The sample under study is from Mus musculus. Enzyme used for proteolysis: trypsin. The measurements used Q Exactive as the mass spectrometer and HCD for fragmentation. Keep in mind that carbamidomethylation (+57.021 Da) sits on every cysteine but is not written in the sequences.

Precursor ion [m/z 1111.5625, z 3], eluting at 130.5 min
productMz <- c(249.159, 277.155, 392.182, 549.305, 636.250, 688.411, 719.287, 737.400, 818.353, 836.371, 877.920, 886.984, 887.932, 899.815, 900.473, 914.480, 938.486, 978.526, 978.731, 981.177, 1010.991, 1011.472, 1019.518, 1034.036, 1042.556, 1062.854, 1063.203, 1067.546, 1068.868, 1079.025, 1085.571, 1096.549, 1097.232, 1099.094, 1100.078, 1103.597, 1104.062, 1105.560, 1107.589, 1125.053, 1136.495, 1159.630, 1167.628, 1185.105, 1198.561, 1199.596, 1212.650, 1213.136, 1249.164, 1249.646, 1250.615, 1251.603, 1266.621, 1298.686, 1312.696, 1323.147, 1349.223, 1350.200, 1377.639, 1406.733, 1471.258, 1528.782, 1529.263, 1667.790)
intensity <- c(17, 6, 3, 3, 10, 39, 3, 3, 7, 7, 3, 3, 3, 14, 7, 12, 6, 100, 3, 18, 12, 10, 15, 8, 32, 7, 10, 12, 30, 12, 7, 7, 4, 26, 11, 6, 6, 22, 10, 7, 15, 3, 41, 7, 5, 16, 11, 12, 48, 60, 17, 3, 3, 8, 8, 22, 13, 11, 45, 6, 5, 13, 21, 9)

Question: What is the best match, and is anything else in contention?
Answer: YLDEDTVYHLQPSGRFVIGGPQGDAGVTGRK
Posterior probability: 99%
Not ruled out: none found

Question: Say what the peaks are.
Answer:
ion	m/z
y7	688.411
y11	1085.571
y13	1199.596
y14	1312.696
y20 2+	978.526
y21 2+	1042.556
y22 2+	1099.094
y23 2+	1167.628
y24 2+	1249.164
y25 2+	1298.686
y26 2+	1349.223
y27 2+	1406.733
y28 2+	1471.258
y28 3+	981.177
y29 2+	1528.782
y29 3+	1019.518
b2	277.155
b3	392.182
b5	636.250
b7	836.371
b9	1136.495
b11	1377.639
b15 2+	887.932
b17 2+	1010.991
b18 2+	1067.546
b24 2+	1323.147
y21-NH3 2+	1034.036
b6-H2O	719.287
b7-H2O	818.353
a2	249.159
prec-H2O 3+	1105.560